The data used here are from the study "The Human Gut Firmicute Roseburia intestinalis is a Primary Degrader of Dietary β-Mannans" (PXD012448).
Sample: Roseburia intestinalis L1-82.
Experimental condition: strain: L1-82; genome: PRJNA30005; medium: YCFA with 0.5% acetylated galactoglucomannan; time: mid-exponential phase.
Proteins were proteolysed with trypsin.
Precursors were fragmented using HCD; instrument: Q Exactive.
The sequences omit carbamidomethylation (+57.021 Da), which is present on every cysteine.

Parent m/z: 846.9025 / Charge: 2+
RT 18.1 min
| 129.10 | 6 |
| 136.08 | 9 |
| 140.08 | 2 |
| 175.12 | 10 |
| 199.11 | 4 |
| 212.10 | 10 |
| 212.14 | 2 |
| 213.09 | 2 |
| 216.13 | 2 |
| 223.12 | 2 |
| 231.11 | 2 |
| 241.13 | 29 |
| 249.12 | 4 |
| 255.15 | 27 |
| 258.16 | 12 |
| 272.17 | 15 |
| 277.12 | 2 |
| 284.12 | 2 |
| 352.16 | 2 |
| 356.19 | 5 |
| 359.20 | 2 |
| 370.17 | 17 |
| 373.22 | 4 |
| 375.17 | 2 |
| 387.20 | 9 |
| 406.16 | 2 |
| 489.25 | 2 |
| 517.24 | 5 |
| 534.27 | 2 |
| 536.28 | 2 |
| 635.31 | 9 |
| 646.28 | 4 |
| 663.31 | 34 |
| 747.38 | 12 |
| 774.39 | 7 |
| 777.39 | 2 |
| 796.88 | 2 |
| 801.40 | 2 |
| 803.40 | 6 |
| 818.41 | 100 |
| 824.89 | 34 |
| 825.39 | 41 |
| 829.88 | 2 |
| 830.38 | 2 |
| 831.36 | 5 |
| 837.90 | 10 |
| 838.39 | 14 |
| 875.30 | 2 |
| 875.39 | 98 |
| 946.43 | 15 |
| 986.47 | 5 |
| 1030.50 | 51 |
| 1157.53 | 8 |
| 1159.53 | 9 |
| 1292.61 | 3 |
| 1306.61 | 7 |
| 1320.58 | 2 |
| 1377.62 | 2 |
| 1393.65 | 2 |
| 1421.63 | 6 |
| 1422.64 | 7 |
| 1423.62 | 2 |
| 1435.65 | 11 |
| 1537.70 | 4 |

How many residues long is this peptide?
The peptide is 14 residues long.

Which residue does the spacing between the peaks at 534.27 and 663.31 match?
The residue mass of glutamate (E) is 129.04, which matches the gap of 129.04.

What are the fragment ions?
Imm-Y = 136.08 | y1 = 175.12 | internal-TP = 199.11 | internal-PN = 212.10 | internal-PD = 213.09 | b2-17 = 241.13 | internal-EF-28 = 249.12 | y2-17 = 255.15 | b2 = 258.16 | y2 = 272.17 | internal-EF = 277.12 | internal-PDA = 284.12 | y3-17 = 356.19 | a3 = 359.20 | b3-17 = 370.17 | y3 = 373.22 | internal-PNY = 375.17 | b3 = 387.20 | internal-EFE = 406.16 | b4-17 = 517.24 | b4 = 534.27 | y4 = 536.28 | a5 = 635.31 | b5-17 = 646.28 | b5 = 663.31 | y6 = 747.38 | y7 = 818.41 | precursor-18(2+) = 837.90 | precursor-17(2+) = 838.39 | b7 = 875.39 | b8 = 946.43 | y9 = 1030.50 | b10 = 1157.53 | y10 = 1159.53 | y11 = 1306.61 | b11 = 1320.58 | b12 = 1421.63 | b12 iso1 = 1422.64 | y12 = 1435.65

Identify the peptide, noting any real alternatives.
TREFEPDAPNYTPR (0.99)